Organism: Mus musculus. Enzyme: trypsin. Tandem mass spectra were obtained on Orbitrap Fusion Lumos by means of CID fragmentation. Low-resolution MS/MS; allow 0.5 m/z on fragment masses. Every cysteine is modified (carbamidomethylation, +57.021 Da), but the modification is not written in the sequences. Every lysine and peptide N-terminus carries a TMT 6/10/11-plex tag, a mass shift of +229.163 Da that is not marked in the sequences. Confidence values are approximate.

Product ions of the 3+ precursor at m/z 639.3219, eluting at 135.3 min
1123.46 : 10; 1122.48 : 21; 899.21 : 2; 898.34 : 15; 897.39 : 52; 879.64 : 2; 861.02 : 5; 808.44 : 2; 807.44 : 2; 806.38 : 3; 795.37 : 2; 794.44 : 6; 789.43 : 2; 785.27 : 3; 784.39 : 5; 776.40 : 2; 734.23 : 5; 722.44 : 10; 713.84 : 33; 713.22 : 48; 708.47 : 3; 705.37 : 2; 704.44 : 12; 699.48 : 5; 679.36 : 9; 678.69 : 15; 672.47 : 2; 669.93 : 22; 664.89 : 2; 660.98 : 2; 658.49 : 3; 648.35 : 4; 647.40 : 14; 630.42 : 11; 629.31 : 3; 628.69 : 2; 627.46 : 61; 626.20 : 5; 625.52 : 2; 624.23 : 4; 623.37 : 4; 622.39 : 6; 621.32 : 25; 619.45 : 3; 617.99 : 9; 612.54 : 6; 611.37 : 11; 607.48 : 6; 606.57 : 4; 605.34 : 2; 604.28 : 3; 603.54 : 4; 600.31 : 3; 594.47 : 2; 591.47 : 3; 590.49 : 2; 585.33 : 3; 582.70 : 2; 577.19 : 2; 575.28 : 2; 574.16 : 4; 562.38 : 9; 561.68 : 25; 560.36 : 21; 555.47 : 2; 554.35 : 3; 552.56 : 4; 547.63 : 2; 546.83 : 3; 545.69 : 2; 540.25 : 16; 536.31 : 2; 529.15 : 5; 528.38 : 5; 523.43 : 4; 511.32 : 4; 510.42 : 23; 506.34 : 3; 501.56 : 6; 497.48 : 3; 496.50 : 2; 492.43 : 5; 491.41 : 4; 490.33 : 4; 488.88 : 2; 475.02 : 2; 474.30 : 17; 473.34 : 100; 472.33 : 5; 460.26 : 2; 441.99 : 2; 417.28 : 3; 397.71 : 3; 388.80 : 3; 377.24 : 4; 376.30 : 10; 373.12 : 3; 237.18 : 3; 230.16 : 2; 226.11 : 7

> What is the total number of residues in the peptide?
A total of 12 residues.

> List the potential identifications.
1) MEEDYPQFSSPK (prob. 99%)

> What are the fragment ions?
y2	473.34
b5	897.39
y10++	713.84
b7++	561.68
y7++	510.42
b9-H2O++	669.93
b7	1122.48
y3	560.36
y2 isotope	474.30
b5 isotope	898.34
b9++	678.69
y4	647.40
y4-NH3	630.42
b10++	722.44
y1	376.30
b7 isotope	1123.46
y5	794.44
b4	734.23
b2	490.33
y4 isotope	648.35
y1 isotope	377.24
y5 isotope	795.37

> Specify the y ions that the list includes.
y1, y2, y3, y4, y5, y7 and y10.

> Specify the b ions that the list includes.
b2, b4, b5, b7, b9 and b10.

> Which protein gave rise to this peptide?
Alpha-2-antiplasmin (Serpinf2, Q61247), residues 480 to 491.